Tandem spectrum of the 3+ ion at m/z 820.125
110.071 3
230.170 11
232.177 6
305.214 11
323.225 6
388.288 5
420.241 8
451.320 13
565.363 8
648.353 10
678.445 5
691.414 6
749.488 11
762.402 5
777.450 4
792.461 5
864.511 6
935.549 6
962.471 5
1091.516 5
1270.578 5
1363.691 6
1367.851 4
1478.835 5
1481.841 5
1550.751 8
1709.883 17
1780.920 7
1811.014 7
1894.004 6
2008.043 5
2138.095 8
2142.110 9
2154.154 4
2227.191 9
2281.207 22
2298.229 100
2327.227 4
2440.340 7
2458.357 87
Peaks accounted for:
* 451.32 = y1 +K[TMTpro]
* 565.36 = y2 +N
* 678.45 = y3 +L
* 749.49 = y4 +A
* 864.51 = y5 +D
* 935.55 = y6 +A
* 1367.85 = y7 +K[TMTpro]
* 1811.01 = y11
* 420.24 = b1 +[TMTpro]-D
* 648.35 = b3 +LD
* 762.40 = b4 +N
* 962.47 = b6 +AE
* 1091.52 = b7 +E
* 1709.88 = b10 +K[TMTpro]AD
* 1780.92 = b11 +A
* 1894.00 = b12 +L
* 2008.04 = b13 +N
* 2458.36 = p
* 305.21 = whole tag
Putative IDs: {"[TMTpro]-DLDNAEEK[TMTpro]ADALNK[TMTpro]": "99%"}
Modified residues: a TMTpro tag on the N-terminus, a TMTpro tag on K8 and a TMTpro tag on K14
Molecular formula: C87[13C]21H179N21[15N]6O36
Monoisotopic mass: 2457.3533 Da
Backbone bonds with an ion: 11 of 13
Source protein: RAB GTPase activating protein 1 (Rabgap1, D3ZX42)
Location: 869-882
Organism: Rattus norvegicus
Order not fixed by the main ion series: L2-D3, A5-E6

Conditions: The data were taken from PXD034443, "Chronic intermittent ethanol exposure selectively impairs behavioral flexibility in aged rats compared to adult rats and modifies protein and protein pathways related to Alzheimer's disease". Species: Rattus norvegicus. The sample: material: hippocampus; time: aged (70 weeks old at start); tmt mix: ethanol gavage and water gavage rats; fraction: 18. Protease used: trypsin. Measured on Q Exactive HF.